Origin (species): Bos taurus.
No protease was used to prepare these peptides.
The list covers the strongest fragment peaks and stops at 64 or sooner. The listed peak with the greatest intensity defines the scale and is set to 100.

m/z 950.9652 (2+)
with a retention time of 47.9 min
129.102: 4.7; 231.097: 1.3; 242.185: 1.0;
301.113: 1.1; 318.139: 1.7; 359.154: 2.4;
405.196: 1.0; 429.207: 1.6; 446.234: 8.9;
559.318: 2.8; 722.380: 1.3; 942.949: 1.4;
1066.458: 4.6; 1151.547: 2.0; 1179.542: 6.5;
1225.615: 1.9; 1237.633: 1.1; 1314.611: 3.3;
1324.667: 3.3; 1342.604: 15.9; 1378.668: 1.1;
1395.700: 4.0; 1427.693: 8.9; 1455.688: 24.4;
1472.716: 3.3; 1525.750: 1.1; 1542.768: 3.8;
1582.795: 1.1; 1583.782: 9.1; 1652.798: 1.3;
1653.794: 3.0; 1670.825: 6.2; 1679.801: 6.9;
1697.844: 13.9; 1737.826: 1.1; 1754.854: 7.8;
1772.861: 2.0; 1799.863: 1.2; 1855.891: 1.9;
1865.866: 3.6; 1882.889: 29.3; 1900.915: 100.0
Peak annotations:
| m/z | ion |
|---|---|
| 318.139 | y3+ +NGQ |
| 446.234 | y4+ +K |
| 559.318 | y5+ +I |
| 722.380 | y6+ +Y |
| 1237.633 | y10+ |
| 1324.667 | y11+ +S |
| 1395.700 | y12+ +A |
| 1542.768 | y13+ +F |
| 1670.825 | y14+ +Q |
| 1799.863 | y15+ +E |
| 231.097 | b2+ +TE |
| 359.154 | b3+ +Q |
| 1066.458 | b9+ |
| 1179.542 | b10+ +L |
| 1342.604 | b11+ +Y |
| 1455.688 | b12+ +I |
| 1583.782 | b13+ +K |
| 1754.854 | b15+ +NG |
| 301.113 | y3-NH3+ |
| 429.207 | y4-NH3+ |
| 1378.668 | y12-NH3+ |
| 1525.750 | y13-NH3+ |
| 1653.794 | y14-NH3+ |
| 1679.801 | b14-H2O+ |
| 1737.826 | b15-NH3+ |
| 1151.547 | a10+ |
| 1314.611 | a11+ |
| 1427.693 | a12+ |
| 1900.915 | prec+ |
| 242.185 | int IK |
Best candidate: TEQFASMRDLYIKNGQ
ID confidence: 0.99
Could also be: none
Molecular formula: C82H129N23O27S
Precursor mass error: +0.5 ppm
Bond coverage: 12 of 15
Order not fixed by the main ion series: M7-D9, N14-G15